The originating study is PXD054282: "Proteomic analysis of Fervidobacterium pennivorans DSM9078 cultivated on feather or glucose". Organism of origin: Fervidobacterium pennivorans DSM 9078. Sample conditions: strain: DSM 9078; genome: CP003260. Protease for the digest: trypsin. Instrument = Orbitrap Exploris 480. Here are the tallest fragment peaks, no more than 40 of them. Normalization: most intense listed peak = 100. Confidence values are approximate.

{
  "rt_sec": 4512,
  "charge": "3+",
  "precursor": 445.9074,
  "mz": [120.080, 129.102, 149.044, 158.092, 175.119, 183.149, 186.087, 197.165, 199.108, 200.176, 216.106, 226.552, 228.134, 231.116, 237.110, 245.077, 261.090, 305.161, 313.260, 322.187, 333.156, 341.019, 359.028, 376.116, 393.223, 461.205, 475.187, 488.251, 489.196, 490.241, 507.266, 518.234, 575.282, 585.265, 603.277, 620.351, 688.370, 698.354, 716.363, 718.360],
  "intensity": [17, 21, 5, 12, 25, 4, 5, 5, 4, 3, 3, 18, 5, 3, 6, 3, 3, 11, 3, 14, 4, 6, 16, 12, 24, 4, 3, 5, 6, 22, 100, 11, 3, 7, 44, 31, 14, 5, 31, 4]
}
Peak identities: 175.119 is y1, 322.187 is y2, 393.223 is y3, 507.266 is y4, 620.351 is y5, 488.251 is b4, 603.277 is b5, 716.363 is b6, 158.092 is y1-NH3, 305.161 is y2-NH3, 490.241 is y4-NH3, 585.265 is b5-H2O, 698.354 is b6-H2O, 200.176 is a2, 575.282 is a5, 688.370 is a6, 186.087 is int. NA, 228.134 is int. LN, 231.116 is int. VM, 245.077 is int. ED, 261.090 is int. ME, 333.156 is int. NAF, 376.116 is int. MED, 475.187 is int. VMED, 120.080 is F immonium
Peptide: KVMEDILNAFR (high, 99%)
Formula: C59H98N16O17S | Share of listed intensity explained: 78% | Bond coverage: 7 of 10 | Protein match: (E)-4-hydroxy-3-methyl-but-2-enyl pyrophosphate reductase (Ferpe_1885, H9UEJ1) | Position in protein: 406-416 | Organism: Fervidobacterium pennivorans | Observed mass: 1334.700 Da | Stretches of unproven order: K1-E4